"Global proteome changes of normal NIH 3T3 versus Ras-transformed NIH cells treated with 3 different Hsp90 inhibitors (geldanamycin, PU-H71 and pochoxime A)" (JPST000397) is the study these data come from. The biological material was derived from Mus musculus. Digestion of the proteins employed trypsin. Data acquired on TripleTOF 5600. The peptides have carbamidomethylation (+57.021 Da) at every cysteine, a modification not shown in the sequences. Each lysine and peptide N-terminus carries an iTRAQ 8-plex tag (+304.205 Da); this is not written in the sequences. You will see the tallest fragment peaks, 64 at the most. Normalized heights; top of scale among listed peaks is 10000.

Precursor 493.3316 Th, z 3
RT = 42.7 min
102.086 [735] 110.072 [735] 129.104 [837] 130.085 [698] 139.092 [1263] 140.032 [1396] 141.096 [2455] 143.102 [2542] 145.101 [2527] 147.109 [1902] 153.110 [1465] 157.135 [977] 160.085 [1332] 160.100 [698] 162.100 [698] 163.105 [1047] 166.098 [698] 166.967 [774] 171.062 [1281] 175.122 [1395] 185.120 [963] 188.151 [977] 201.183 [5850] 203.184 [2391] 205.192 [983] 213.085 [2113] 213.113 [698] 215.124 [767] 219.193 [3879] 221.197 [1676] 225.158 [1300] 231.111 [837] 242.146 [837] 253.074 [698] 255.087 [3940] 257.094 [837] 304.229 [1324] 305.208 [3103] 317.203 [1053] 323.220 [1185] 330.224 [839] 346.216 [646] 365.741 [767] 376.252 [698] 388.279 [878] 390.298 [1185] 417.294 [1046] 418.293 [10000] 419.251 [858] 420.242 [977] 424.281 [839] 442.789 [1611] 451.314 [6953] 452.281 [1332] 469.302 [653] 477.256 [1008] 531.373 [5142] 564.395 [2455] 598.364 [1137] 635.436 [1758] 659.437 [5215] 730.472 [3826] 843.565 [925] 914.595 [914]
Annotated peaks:
418.293 → b1
451.314 → y1
659.437 → b3
531.373 → b2
730.472 → b4
305.208 → tag ion
564.395 → y2
635.436 → y3
390.298 → a1
843.565 → b5
914.595 → b6
Hits:
- LIQALALK | 0.99
Mods: only the fixed ones; Elemental formula: C55[13C]14H124N16[15N]2O16; Calculated mass: 1476.9853 Da; Error: -8.3 ppm; Explained intensity: 37%; Bond coverage: 7 of 7; Protein match: Leucine-rich PPR motif-containing protein, mitochondrial (Lrpprc, Q6PB66); Order taken from the database: none